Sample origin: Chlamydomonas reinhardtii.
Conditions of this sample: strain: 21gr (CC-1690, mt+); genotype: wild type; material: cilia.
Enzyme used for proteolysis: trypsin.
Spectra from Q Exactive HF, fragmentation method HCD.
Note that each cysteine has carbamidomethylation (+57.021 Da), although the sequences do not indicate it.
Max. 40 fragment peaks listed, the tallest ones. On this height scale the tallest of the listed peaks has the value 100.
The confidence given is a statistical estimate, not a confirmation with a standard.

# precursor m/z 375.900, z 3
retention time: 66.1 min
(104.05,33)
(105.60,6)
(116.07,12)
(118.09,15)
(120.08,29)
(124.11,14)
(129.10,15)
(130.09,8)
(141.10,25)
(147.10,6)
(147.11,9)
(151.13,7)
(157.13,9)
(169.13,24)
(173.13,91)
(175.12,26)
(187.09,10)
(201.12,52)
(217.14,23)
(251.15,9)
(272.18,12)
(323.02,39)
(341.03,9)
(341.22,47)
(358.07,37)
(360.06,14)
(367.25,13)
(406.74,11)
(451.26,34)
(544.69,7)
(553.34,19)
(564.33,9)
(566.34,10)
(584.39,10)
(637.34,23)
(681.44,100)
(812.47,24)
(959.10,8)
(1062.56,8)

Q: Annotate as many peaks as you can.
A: 147.11 (y1); 584.39 (y5); 681.44 (y6); 341.22 (y6(2+)); 812.47 (y7); 406.74 (y7(2+)); 201.12 (b2); 129.10 (y1-18); 130.09 (y1-17); 173.13 (a2); 367.25 (int PIR); 104.05 (M immonium)

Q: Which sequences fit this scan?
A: LSIMPIRPAK
How sure: high
Could also be: none